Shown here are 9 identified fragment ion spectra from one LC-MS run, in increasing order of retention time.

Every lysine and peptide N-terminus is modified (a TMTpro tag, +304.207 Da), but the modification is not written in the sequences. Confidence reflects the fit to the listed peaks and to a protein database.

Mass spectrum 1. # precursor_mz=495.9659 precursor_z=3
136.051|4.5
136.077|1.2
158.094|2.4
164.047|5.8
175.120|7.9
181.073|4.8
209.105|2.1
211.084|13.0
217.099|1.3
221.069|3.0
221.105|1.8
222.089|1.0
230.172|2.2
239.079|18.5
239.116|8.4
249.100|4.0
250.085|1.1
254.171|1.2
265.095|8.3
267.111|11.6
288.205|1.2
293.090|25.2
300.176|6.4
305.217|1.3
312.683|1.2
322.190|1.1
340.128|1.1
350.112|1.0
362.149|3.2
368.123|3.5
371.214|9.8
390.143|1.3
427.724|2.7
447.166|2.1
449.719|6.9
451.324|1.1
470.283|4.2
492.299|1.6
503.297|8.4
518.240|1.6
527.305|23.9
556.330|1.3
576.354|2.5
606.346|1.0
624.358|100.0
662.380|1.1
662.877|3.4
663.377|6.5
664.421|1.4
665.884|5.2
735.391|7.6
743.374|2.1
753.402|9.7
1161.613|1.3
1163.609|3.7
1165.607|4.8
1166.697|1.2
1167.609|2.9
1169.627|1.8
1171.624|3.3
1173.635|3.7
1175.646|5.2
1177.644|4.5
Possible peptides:
  MKDQSLR (0.90)
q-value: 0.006
Annotated peaks:
503.297 → y4
175.120 → y1
158.094 → y1-NH3
492.299 → b3²⁺
556.330 → b4²⁺
305.217 → tag ion
288.205 → y2

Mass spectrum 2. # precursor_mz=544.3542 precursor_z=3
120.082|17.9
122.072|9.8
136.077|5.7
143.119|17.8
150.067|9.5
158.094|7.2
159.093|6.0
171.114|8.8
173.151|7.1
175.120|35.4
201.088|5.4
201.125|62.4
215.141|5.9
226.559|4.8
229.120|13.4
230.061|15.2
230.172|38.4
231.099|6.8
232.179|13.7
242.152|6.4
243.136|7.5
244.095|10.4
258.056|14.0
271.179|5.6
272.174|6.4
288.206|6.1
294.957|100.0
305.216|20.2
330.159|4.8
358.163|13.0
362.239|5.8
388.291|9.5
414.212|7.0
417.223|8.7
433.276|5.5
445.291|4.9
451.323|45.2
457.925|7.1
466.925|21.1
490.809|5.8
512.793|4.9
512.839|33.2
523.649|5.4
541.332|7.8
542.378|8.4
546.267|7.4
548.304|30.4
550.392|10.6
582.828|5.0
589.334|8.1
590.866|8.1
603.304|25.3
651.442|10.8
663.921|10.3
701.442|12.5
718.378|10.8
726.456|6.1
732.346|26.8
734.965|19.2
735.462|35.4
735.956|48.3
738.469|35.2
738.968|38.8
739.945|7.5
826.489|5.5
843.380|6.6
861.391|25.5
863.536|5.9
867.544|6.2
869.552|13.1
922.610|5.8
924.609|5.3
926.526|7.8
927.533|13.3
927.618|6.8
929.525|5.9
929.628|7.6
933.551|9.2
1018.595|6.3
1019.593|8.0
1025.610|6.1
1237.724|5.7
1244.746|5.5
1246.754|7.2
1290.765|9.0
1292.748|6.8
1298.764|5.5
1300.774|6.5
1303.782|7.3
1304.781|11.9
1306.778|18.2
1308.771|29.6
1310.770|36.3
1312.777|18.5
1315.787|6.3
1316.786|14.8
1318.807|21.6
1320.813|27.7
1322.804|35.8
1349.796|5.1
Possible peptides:
  GADKTVK (0.90)
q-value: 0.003
Annotated peaks:
451.323 → y1
548.304 → b3
305.216 → tag ion
651.442 → y3
550.392 → y2
542.378 → y4²⁺
590.866 → b6²⁺
541.332 → b5²⁺
490.809 → b4²⁺
362.239 → b1
433.276 → b2

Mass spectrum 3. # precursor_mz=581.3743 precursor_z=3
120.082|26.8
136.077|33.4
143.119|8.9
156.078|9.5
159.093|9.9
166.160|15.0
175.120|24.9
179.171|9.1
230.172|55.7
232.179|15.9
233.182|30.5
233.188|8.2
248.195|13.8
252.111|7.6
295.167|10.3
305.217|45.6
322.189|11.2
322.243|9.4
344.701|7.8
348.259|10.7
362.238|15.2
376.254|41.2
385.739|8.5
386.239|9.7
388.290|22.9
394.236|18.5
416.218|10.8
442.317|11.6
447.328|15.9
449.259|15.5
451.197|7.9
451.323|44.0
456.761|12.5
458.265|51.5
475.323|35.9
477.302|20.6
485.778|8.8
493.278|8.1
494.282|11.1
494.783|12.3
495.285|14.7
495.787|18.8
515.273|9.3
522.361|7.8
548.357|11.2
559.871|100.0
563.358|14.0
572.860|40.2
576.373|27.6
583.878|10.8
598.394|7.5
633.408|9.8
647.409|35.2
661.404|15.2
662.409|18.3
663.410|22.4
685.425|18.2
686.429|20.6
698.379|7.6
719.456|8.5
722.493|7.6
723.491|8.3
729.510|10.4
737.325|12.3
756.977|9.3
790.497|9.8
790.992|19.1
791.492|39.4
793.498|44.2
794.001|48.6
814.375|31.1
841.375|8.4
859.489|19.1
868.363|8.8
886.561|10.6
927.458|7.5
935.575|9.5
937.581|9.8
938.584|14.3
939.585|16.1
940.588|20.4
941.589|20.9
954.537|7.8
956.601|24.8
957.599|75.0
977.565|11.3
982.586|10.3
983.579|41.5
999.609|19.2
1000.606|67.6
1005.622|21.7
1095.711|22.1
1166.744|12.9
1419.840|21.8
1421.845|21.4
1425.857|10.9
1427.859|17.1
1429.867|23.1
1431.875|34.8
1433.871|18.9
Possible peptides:
  ATVAPDKK (0.90)
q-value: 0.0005
Annotated peaks:
305.217 → tag ion
451.323 → y1
376.254 → b1
647.409 → b4
576.373 → b3
1095.711 → y4
477.302 → b2
859.489 → b6
1166.744 → y5
442.317 → y2²⁺
548.357 → y4²⁺
583.878 → y5²⁺
348.259 → a1
633.408 → y6²⁺

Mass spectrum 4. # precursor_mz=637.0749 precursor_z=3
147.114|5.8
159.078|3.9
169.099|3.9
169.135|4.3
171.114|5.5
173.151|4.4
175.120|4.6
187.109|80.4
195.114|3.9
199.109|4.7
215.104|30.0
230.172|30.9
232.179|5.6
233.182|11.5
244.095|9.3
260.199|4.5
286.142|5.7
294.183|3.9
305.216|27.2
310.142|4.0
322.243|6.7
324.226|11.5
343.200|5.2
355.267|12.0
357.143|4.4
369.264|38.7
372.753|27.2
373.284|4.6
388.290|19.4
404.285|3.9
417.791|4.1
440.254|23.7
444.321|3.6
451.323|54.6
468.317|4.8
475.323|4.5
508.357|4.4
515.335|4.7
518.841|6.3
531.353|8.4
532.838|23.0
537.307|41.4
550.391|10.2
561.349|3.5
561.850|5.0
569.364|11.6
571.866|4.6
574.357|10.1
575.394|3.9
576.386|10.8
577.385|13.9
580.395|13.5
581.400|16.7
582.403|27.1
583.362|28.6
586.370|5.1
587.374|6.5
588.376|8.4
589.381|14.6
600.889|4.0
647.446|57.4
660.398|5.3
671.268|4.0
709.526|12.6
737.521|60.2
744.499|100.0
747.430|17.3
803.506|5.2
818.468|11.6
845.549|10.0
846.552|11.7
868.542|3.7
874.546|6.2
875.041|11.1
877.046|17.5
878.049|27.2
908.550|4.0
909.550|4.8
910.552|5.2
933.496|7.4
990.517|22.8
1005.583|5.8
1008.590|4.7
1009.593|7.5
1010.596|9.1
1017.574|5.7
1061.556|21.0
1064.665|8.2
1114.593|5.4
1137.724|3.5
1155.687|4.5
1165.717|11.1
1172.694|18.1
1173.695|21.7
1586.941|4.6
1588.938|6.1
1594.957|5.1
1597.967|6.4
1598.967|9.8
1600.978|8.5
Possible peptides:
  KPTETPPVK (0.99)
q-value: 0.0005
Annotated peaks:
744.499 → y4
737.521 → b1
647.446 → y3
451.323 → y1
369.264 → b1²⁺
583.362 → b5²⁺
305.216 → tag ion
372.753 → y4²⁺
532.838 → b4²⁺
1173.695 → y8 iso1
1172.694 → y8
709.526 → a1
324.226 → y3²⁺
1165.717 → b5
550.391 → y2
574.357 → b5-H2O²⁺
845.549 → y5
1064.665 → b4
468.317 → b3²⁺
417.791 → b2²⁺
294.183 → int. PPV
1137.724 → a5

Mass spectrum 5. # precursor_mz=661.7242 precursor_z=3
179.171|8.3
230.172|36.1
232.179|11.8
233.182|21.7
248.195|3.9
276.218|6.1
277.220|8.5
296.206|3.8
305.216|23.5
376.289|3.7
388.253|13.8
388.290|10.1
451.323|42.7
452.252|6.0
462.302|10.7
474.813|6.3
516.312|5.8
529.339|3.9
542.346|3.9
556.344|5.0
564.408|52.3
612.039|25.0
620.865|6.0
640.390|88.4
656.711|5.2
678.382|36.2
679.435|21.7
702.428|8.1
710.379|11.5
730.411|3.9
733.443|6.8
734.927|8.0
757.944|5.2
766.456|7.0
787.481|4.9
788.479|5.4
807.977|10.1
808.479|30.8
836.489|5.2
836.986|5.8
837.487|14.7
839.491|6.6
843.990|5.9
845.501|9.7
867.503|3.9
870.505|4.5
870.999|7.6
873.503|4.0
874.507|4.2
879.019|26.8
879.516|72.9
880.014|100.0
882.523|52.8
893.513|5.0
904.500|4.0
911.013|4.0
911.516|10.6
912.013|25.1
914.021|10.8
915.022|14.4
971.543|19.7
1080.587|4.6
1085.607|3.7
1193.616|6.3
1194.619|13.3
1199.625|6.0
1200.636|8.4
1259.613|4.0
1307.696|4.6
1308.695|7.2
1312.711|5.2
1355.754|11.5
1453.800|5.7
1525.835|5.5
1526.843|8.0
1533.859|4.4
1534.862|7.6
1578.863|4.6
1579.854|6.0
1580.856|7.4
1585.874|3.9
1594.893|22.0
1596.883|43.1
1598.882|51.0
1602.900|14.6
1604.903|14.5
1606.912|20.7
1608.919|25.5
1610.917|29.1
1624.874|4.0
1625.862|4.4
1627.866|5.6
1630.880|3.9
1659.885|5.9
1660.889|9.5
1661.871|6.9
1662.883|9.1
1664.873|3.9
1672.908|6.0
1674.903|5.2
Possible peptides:
  M(ox)QKYEDIK (0.90)
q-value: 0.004
Annotated peaks:
640.390 → precursor-CH4SO³⁺
564.408 → y2
451.323 → y1
808.479 → y4
305.216 → tag ion
679.435 → y3
971.543 → y5
710.379 → b6²⁺
1355.754 → b6-CH4SO
702.428 → y6²⁺
766.456 → y7²⁺
452.252 → b1
516.312 → b2-CH4SO
757.944 → y7-NH3²⁺

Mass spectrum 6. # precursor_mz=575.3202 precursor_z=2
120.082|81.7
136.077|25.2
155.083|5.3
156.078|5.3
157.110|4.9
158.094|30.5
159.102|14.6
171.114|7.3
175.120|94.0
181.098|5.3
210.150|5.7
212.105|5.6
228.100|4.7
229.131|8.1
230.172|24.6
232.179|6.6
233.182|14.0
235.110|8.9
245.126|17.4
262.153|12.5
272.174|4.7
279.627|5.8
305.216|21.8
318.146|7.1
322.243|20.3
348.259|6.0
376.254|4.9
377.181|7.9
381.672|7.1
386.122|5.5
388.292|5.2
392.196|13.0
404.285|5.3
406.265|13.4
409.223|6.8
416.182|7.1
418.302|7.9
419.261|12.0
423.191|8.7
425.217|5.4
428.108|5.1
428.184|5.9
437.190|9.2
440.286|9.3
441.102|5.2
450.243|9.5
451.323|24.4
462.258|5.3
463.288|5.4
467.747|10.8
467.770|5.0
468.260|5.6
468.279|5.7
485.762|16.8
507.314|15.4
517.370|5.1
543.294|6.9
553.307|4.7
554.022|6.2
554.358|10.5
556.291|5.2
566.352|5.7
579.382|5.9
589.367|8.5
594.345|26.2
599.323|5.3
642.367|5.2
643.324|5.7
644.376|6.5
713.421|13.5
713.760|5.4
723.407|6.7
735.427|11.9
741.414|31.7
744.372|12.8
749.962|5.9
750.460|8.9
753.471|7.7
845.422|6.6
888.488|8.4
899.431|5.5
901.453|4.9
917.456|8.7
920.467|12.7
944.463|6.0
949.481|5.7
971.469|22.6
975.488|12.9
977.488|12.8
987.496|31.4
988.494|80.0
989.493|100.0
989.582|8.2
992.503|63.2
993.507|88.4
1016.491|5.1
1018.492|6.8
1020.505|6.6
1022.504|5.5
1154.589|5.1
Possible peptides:
  TTSFFSR (0.99)
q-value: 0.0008
Annotated peaks:
175.120 → y1
120.082 → imm. F
741.414 → b4
158.094 → y1-NH3
594.345 → b3
305.216 → tag ion
245.126 → y2-NH3
507.314 → b2
713.421 → a4
406.265 → b1
392.196 → y3-NH3
744.372 → y6
262.153 → y2
888.488 → b5
409.223 → y3
723.407 → b4-H2O
566.352 → a3
643.324 → y5
556.291 → y4
157.110 → y1-H2O

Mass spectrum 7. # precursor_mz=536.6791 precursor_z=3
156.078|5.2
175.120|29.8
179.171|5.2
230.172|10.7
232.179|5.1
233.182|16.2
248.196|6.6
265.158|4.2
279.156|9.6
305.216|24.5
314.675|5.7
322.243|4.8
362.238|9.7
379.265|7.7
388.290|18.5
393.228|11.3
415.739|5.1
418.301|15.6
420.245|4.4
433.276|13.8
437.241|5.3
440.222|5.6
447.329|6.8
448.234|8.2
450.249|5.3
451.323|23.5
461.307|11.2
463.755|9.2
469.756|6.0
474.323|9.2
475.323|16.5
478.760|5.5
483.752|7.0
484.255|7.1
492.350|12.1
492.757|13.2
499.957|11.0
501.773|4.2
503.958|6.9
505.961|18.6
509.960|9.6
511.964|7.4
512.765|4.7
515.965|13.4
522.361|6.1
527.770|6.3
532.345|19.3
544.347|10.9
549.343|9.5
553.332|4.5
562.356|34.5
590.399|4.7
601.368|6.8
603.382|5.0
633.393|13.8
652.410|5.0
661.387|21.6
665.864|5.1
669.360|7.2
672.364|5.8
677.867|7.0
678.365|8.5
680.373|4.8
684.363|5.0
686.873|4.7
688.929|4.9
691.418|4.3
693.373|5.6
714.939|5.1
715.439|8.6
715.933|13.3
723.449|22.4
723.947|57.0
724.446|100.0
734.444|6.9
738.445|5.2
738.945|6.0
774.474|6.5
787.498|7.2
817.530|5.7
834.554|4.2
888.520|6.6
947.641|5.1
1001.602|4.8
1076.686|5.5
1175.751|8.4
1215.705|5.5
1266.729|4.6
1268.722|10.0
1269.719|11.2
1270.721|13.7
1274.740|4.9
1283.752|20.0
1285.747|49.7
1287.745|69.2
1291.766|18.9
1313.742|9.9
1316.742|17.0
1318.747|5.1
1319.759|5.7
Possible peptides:
  QVEINLKR (0.90)
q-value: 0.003
Annotated peaks:
175.120 → y1
305.216 → tag ion
661.387 → b3
532.345 → b2
433.276 → b1
633.393 → a3
474.323 → y5²⁺
1175.751 → y7
888.520 → b5
774.474 → b4
817.530 → y4-NH3
1076.686 → y6
947.641 → y5
1001.602 → b6
590.399 → y2-NH3
834.554 → y4

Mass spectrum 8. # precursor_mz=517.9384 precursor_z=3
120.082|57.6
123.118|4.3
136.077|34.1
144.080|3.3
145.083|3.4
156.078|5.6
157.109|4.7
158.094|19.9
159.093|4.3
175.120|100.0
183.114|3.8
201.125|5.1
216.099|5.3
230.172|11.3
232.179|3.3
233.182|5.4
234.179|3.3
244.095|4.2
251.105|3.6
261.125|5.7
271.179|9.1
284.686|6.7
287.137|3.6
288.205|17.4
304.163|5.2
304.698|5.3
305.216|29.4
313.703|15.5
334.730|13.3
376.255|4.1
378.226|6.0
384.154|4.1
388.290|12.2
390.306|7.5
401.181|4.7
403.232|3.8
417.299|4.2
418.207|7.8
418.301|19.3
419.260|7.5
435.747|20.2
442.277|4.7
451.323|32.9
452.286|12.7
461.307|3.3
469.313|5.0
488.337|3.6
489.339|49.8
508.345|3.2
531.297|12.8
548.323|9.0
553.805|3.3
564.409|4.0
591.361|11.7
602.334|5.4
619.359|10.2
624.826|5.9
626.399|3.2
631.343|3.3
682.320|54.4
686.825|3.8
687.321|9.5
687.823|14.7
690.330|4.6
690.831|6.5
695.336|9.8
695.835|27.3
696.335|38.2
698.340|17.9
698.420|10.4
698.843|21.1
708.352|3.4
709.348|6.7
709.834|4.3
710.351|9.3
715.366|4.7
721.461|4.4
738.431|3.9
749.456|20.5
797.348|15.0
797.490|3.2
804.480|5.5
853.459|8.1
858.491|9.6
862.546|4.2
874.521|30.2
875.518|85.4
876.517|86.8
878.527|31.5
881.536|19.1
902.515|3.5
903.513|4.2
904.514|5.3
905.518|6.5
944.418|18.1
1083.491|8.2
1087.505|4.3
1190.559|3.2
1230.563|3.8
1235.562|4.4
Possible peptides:
  FRFDYTNER (0.99)
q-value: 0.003
Annotated peaks:
175.120 → y1
120.082 → imm. F
682.320 → y5
136.077 → imm. Y
305.216 → tag ion
435.747 → b4²⁺
158.094 → y1-NH3
944.418 → y7
797.348 → y6
452.286 → b1
591.361 → b2-NH3
1083.491 → y8-NH3
853.459 → b4-NH3
418.207 → y3
624.826 → b7²⁺
304.698 → b2²⁺
304.163 → y2
401.181 → y3-NH3
157.109 → y1-H2O
738.431 → b3-NH3
287.137 → y2-NH3

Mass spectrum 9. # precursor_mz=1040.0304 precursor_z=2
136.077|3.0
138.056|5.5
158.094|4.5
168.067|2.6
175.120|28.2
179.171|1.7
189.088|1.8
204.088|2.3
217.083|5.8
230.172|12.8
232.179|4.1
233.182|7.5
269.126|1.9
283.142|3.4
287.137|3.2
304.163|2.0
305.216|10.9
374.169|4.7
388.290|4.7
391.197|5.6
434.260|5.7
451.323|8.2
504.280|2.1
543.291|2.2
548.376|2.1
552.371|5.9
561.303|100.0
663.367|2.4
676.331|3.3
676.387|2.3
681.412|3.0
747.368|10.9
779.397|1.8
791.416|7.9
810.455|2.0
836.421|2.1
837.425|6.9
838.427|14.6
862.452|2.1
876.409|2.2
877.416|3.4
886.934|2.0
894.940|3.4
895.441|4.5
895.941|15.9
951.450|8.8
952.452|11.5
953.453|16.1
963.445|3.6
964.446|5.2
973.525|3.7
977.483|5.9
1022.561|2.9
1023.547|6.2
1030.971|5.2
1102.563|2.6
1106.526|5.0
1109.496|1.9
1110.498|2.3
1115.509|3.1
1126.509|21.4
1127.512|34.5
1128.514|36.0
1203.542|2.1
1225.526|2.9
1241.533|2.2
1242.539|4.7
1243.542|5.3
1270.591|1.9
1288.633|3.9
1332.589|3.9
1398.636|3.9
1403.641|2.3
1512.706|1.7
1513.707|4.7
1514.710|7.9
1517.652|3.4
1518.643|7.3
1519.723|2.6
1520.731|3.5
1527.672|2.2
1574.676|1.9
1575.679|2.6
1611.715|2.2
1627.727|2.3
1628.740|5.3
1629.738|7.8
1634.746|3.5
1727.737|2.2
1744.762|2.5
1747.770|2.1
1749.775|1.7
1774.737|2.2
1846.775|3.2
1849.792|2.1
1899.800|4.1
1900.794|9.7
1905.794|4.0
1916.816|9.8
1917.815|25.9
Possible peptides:
  EELDADEYEETK (0.90)
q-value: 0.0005
Annotated peaks:
305.216 → tag ion
451.323 → y1
791.416 → b4
1629.738 → b11 iso1
552.371 → y2
977.483 → b6
434.260 → b1
1628.740 → b11
1106.526 → b7
1288.633 → y8
1398.636 → b9
973.525 → y5
136.077 → imm. Y
681.412 → y3
1102.563 → y6
1403.641 → y9
676.387 → b3
1527.672 → b10
862.452 → b5
810.455 → y4

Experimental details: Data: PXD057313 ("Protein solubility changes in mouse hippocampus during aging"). Source species: Mus musculus. Proteins were cut into peptides with trypsin. Instrument = Orbitrap Exploris 480; fragmentation = HCD.